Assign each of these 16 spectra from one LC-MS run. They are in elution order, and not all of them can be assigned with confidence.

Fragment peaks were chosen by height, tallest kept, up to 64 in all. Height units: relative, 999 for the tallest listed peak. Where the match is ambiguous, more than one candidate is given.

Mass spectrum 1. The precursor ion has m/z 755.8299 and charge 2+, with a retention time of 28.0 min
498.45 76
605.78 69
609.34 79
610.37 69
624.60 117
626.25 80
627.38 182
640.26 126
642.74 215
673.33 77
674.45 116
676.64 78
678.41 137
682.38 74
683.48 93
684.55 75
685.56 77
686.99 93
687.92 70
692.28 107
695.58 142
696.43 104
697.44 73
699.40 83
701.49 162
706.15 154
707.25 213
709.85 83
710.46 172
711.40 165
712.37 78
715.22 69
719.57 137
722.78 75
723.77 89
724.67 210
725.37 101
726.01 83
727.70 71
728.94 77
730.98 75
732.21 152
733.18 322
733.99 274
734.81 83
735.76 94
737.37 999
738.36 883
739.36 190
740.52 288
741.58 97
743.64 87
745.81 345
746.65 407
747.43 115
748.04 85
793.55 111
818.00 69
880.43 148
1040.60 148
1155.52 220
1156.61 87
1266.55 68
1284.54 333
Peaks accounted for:
y6 678.41
y12^2 699.40
prec-18^2 746.65
y7 793.55
y8 880.43
y9 1040.60
y10 1155.52
y10+i 1156.61
y11-18 1266.55
y11 1284.54
Call: IIEDC[Carbamidomethyl]SN[Deamidated]SDETVK
Assignment confidence: fairly high, 90%

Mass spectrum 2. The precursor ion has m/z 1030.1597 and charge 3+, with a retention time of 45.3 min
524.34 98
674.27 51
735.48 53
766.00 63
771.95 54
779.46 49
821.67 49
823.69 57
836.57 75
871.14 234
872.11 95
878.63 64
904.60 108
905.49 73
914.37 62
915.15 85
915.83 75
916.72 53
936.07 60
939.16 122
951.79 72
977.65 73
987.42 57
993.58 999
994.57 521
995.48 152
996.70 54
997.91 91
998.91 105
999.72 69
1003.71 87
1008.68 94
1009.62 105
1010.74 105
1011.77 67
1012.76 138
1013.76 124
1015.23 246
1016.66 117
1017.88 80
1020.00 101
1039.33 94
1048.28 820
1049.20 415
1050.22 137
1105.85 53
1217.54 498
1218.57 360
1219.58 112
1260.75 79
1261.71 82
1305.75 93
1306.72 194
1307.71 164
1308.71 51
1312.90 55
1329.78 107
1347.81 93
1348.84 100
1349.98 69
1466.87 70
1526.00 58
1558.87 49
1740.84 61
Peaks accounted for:
y21^2 871.14
b8 878.63
y22^2 914.37
b19^2 936.07
b9 993.58
b9+i 994.57
b21^2 1012.76
y25^2 1048.28
y26^2 1105.85
y15 1217.54
y15+i 1218.57
b12 1260.75
b13-18 1329.78
b13 1347.81
b16 1558.87
y21 1740.84
Call: RESLTSFGN[Deamidated]GPLSPGGPSKPGGGGGGPGSSSTSR isolated at M+1
Assignment confidence: fairly high, 85%

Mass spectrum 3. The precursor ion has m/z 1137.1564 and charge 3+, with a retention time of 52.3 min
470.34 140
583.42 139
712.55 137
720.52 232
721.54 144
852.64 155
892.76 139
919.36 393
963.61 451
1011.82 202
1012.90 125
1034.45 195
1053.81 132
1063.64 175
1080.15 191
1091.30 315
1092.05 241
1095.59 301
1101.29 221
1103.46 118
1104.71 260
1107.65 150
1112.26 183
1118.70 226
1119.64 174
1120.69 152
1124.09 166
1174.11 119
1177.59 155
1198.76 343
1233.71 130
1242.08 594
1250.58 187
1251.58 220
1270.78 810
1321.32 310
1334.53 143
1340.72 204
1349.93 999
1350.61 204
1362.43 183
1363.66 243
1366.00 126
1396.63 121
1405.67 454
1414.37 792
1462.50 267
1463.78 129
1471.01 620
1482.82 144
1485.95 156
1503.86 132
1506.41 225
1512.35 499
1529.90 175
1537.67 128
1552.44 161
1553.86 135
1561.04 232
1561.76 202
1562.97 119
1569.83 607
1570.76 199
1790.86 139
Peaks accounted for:
y16^2 919.36
y18^2 1034.45
y19^2 1092.05
b22^2 1118.70
y21^2 1198.76
y22-18^2 1233.71
y23^2 1270.78
y24^2 1321.32
y25^2 1349.93
b26^2 1362.43
b27-18^2 1396.63
b27^2 1405.67
y26^2 1414.37
y27^2 1471.01
b29^2 1512.35
b30^2 1569.83
Call: NGILAIEGTGSDVDDDM[Oxidation]SGDEKQDN[Deamidated]ESNVDPR
Assignment confidence: low, 50%
Lower-ranked matches: NGILAIEGTGSDVDDDM[Oxidation]SGDEKQ[Deamidated]DNESNVDPR, very low, 15%; NGILAIEGTGSDVDDDM[Oxidation]SGDEKQDNESN[Deamidated]VDPR, very low, 10%
Too few site-determining ions to place the modification firmly.

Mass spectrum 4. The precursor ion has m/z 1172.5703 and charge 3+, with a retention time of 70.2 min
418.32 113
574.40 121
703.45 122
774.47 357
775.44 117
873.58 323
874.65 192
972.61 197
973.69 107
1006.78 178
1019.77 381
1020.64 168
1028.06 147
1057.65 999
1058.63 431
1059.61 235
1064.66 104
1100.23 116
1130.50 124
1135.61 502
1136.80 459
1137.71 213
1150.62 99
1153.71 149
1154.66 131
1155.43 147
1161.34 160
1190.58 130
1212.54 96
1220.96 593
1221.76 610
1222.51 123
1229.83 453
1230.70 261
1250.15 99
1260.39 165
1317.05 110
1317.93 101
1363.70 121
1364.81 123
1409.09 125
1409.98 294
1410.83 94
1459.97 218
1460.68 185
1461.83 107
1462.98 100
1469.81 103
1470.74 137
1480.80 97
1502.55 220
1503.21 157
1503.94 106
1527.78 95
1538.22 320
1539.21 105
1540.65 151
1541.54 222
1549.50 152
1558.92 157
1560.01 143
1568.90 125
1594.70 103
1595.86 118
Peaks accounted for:
y4 418.32
y16^2 873.58
b20^2 1028.06
y10 1057.65
y10+i 1058.63
y19^2 1100.23
y20^2 1135.61
b23^2 1229.83
y23^2 1317.05
y25^2 1409.98
y27^2 1502.55
b15 1503.94
y28^2 1538.22
y29^2 1594.70
Call: QGAALASVGQLHLAWHEGLDQ[Deamidated]C[Carbamidomethyl]DPGWLADGSVR
Assignment confidence: low, 40%

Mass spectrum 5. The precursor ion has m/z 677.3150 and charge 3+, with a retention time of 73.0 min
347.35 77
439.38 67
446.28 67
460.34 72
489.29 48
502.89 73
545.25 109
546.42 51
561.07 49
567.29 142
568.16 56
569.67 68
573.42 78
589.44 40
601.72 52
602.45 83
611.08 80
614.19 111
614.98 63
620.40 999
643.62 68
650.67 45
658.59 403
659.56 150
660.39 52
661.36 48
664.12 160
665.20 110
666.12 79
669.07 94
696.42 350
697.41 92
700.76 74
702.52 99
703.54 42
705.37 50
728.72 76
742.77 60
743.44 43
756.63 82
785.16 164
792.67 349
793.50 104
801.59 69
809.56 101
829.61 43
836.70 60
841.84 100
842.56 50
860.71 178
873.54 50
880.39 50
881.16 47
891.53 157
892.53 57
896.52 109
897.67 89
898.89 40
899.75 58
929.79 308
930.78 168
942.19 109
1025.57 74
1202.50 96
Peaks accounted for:
y3 439.38
b9^2 502.89
b5 545.25
b5+i 546.42
y4 567.29
y4+i 568.16
b12-18^2 658.59
y5 696.42
y5+i 697.41
b6 705.37
y13^2 792.67
y6 809.56
b15^2 860.71
b8 891.53
b8+i 892.53
y7 896.52
b16^2 942.19
y8 1025.57
Call: TSEQVC[Carbamidomethyl]SVLESLEQEYK isolated at M+1
Assignment confidence: fairly high, 85%

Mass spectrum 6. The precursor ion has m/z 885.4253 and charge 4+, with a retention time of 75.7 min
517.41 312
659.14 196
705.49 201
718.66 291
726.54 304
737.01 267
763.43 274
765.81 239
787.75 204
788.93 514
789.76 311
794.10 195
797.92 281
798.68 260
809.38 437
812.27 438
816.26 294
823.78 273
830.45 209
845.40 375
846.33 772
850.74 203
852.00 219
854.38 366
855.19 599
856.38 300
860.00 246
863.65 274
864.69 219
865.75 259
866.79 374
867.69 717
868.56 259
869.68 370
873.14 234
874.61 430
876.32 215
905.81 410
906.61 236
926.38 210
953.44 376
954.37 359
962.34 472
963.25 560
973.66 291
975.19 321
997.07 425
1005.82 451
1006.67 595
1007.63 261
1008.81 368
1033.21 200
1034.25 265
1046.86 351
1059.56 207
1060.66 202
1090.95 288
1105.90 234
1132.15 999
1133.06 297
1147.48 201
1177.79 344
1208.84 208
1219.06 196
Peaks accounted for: no assignments
Call: none found

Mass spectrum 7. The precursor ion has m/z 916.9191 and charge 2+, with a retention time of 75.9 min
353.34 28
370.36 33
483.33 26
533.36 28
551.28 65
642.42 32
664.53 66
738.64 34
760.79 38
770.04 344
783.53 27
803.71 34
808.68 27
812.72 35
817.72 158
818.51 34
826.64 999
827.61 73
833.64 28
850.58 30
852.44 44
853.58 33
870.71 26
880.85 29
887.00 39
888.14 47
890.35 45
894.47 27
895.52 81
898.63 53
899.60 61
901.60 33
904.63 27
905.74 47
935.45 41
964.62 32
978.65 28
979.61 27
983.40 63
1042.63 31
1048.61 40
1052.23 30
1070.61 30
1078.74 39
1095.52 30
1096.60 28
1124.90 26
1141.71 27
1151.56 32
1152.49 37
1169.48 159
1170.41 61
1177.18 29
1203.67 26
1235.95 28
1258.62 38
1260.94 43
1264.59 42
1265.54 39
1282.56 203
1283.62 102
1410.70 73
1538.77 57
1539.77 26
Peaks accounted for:
y4-18 533.36
y4 551.28
y5 664.53
y7 850.58
y8 964.62
b9 983.40
y9 1095.52
b11-18 1151.56
b11-17 1152.49
b11 1169.48
b11+i 1170.41
y10 1258.62
b12-18 1264.59
b12 1282.56
b12+i 1283.62
b13 1410.70
b14 1538.77
b14+i 1539.77
Call: NAGATC[Carbamidomethyl]YMNSVIQQLY
Assignment confidence: high, 99%

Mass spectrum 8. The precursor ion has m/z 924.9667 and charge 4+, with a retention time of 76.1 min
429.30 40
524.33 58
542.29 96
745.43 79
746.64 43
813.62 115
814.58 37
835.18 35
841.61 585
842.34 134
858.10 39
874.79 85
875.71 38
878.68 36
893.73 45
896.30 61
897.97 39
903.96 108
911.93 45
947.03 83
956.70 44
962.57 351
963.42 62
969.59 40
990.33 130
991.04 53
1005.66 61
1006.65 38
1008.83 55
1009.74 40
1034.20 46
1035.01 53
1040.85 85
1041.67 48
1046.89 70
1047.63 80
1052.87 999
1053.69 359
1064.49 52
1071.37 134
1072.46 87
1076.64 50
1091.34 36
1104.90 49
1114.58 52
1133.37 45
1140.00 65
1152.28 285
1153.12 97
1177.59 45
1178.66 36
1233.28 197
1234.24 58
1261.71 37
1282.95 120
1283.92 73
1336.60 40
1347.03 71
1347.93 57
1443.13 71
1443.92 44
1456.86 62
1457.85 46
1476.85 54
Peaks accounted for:
b4 429.30
b5-18 524.33
b5 542.29
y6 745.43
b7 813.62
b7+i 814.58
y7 874.79
y7+i 875.71
y26^3 962.57
y17^2 990.33
y8 1005.66
y8+i 1006.65
y28^3 1052.87
b23^2 1233.28
b24^2 1282.95
b27^2 1476.85
Call: LSVEIPC[Propionamide]PPPVSEADLSTDEKGEVQMEFIQLPK
Assignment confidence: very low, 35%

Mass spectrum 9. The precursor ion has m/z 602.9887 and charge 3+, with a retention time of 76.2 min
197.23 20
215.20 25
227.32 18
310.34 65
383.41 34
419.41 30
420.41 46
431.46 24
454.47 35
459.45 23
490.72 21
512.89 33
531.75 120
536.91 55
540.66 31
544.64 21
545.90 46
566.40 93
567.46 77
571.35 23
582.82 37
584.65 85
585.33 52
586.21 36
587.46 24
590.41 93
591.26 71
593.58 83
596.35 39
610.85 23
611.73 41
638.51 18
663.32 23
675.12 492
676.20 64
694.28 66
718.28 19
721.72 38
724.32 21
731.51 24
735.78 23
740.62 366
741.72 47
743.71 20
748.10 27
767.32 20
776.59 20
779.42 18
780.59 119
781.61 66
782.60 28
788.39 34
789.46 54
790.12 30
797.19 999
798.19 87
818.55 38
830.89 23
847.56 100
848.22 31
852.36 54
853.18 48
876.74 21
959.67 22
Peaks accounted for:
b2 227.32
b4 383.41
b11-18^2 531.75
y4 566.40
b12^2 584.65
y6 724.32
y15-18^2 780.59
y15^2 789.46
Call: LLVGATYTGFGSAFFPR isolated at M+3
Assignment confidence: low, 60%

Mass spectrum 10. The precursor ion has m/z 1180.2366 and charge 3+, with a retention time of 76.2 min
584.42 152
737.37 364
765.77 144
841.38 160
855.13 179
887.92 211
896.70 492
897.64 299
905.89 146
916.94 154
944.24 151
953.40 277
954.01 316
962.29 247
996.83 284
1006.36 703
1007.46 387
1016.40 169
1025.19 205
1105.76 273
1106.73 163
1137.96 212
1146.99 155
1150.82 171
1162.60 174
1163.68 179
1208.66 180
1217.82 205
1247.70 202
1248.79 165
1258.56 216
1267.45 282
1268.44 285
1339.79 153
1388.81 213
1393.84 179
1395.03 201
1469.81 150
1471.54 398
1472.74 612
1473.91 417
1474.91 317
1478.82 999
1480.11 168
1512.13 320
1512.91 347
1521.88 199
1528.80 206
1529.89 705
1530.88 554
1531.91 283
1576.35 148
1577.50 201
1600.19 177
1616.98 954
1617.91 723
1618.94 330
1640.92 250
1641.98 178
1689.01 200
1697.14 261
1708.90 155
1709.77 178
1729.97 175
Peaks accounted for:
b6 584.42
y14^2 765.77
b16^2 855.13
b17-18^2 896.70
b17^2 905.89
b18^2 962.29
y8 1006.36
y8+i 1007.46
y19^2 1016.40
b20-18^2 1025.19
y9 1105.76
y9+i 1106.73
b22^2 1146.99
b11 1163.68
b24-18^2 1208.66
b24^2 1217.82
y11 1247.70
y11+i 1248.79
b25^2 1267.45
b27^2 1388.81
y13 1472.74
y13+i 1473.91
b29^2 1512.13
y14 1529.89
y14+i 1530.88
b30^2 1576.35
y29^2 1577.50
y15 1616.98
y15+i 1617.91
b32^2 1697.14
b16 1708.90
b16+i 1709.77
y16 1729.97
Call: C[Carbamidomethyl]PAGVVPAC[Carbamidomethyl]HNSED[Methyl]TVTISGPQAAVNEFVEQLK
Assignment confidence: low, 50%
Lower-ranked matches: C[Carbamidomethyl]PAGVVPAC[Carbamidomethyl]HNSE[Methyl]DTVTISGPQAAVNEFVEQLK, very low, 30%
Too few site-determining ions to place the modification firmly.

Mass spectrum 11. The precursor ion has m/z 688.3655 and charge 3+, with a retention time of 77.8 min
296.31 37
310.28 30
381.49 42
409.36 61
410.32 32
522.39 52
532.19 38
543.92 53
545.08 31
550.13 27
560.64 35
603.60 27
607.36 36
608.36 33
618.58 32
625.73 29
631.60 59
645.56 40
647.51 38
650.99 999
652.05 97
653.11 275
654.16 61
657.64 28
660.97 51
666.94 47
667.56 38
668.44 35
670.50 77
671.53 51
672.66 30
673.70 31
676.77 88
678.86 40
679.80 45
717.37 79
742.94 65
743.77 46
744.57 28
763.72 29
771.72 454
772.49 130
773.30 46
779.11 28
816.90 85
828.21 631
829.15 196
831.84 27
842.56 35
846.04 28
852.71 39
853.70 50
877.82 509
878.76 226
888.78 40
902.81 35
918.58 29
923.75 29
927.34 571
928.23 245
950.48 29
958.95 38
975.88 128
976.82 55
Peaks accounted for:
b3 310.28
b4 409.36
b5 522.39
y5-18 607.36
b13^2 676.77
y14^2 771.72
y15^2 828.21
y16^2 877.82
y17^2 927.34
y18^2 975.88
Call: LPVVIGGLLDVDC[Carbamidomethyl]SEDVIK, carrying a sodium ion in place of a proton (+21.982 Da) at an undetermined site
Assignment confidence: fairly high, 90%

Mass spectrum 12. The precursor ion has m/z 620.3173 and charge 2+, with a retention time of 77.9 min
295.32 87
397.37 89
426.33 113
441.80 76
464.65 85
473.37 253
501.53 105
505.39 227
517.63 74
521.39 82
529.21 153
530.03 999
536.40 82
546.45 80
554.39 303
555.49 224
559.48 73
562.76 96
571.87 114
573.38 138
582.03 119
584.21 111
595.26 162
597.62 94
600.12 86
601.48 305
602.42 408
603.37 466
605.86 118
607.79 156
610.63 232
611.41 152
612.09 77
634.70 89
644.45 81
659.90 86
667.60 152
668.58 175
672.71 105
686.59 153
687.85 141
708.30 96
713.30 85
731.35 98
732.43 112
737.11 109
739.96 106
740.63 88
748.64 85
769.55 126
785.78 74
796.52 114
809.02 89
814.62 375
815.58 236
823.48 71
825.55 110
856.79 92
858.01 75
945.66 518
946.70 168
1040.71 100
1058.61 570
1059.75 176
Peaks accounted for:
y2 295.32
b4-18 397.37
y3 426.33
y4-18 536.40
y4 554.39
b6 573.38
y5 667.60
b7-18 668.58
b7 686.59
b8-18 796.52
b8 814.62
b8+i 815.58
y7 825.55
b9 945.66
b9+i 946.70
b10-18 1040.71
b10 1058.61
b10+i 1059.75
Call: TLAESALQMLY
Assignment confidence: high, 99%

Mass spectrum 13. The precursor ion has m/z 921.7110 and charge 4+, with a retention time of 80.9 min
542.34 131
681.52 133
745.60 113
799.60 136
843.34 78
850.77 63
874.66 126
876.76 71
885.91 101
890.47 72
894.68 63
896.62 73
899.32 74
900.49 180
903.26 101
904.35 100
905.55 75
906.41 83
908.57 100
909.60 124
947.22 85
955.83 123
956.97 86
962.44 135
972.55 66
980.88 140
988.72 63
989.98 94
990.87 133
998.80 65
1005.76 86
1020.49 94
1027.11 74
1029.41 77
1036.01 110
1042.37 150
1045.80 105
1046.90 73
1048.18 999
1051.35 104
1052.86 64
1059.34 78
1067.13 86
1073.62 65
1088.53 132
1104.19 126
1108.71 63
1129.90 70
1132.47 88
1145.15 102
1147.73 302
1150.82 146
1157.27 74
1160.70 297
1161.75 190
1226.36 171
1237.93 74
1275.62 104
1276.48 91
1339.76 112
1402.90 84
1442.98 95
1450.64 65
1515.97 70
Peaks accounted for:
b5 542.34
y11^2 681.52
y6 745.60
b7 799.60
y7 874.66
y26^3 962.44
y8-17 988.72
y17^2 989.98
y8 1005.76
y28^3 1048.18
y19^2 1104.19
b23^2 1226.36
b24^2 1275.62
b25^2 1339.76
y26^2 1442.98
Call: LSVEIPC[Carbamidomethyl]PPPVSEADLSTDEKGEVQMEFIQLPK isolated at M+1
Assignment confidence: fairly high, 85%

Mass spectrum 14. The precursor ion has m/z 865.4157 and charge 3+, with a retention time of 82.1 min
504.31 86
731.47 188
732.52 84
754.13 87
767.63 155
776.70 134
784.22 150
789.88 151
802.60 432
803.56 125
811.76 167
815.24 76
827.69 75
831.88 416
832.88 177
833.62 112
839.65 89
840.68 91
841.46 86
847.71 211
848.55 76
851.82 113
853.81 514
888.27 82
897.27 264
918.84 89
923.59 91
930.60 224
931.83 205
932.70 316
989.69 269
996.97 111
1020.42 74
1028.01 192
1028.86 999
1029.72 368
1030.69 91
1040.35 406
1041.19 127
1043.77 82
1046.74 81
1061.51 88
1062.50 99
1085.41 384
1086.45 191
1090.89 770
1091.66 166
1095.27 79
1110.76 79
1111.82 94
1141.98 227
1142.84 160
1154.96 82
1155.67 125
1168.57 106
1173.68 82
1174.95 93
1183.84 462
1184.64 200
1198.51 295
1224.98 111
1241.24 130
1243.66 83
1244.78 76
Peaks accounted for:
y4 504.31
y6 731.47
y13^2 754.13
b14^2 776.70
y7 802.60
y7+i 803.56
y14^2 811.76
b16^2 897.27
y8 930.60
y17^2 989.69
y18^2 1040.35
y9 1043.77
y19^2 1090.89
y21^2 1183.84
b22^2 1224.98
y22^2 1241.24
Call: LDGETTDLQDQIAELQAQVDELK, carrying a sodium ion in place of a proton (+21.982 Da) at an undetermined site
Assignment confidence: fairly high, 90%

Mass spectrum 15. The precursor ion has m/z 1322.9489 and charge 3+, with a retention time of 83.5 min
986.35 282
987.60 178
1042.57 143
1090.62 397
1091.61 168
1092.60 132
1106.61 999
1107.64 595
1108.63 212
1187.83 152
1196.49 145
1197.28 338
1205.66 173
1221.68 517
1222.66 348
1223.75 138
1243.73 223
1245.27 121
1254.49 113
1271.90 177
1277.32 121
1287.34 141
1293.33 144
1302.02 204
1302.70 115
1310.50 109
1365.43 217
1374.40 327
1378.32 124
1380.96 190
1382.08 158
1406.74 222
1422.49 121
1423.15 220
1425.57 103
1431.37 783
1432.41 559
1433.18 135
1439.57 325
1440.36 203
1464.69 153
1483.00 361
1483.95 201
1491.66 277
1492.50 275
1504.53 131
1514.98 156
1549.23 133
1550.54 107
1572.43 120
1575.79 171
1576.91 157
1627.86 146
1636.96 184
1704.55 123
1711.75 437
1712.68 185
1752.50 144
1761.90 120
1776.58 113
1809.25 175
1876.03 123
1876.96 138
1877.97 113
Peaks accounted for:
b9 986.35
y10 1106.61
y10+i 1107.64
b21^2 1196.49
y11 1221.68
y11+i 1222.66
y22^2 1271.90
b13 1425.57
b25^2 1431.37
y26^2 1491.66
y27^2 1549.23
y14 1575.79
y14+i 1576.91
y30^2 1711.75
b32^2 1809.25
y17 1876.03
y17+i 1876.96
Call: LMGDEPDLDPDINKDFFESNVLQLDPSLLTEN[Deamidated]GM[Oxidation]K
Assignment confidence: medium, 70%

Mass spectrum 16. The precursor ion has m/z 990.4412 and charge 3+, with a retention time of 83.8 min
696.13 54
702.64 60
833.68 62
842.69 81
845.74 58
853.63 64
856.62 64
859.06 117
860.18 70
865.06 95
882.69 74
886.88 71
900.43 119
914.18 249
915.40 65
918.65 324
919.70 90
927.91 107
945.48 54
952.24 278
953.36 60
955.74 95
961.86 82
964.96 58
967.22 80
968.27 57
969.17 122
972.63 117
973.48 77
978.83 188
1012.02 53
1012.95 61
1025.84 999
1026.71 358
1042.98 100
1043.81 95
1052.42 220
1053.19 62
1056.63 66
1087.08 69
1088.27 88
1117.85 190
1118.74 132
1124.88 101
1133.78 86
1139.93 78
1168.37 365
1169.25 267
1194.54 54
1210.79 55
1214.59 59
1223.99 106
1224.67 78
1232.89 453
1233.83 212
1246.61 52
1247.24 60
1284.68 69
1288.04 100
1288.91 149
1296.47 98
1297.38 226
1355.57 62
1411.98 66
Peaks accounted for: no assignments
Call: no confident match

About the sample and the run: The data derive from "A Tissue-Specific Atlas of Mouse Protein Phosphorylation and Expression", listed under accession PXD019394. Sample source (organism): Mus musculus. Proteins were proteolysed with trypsin. Setup: LTQ Orbitrap, CID. The fragment scans are low resolution (about ±0.5 m/z).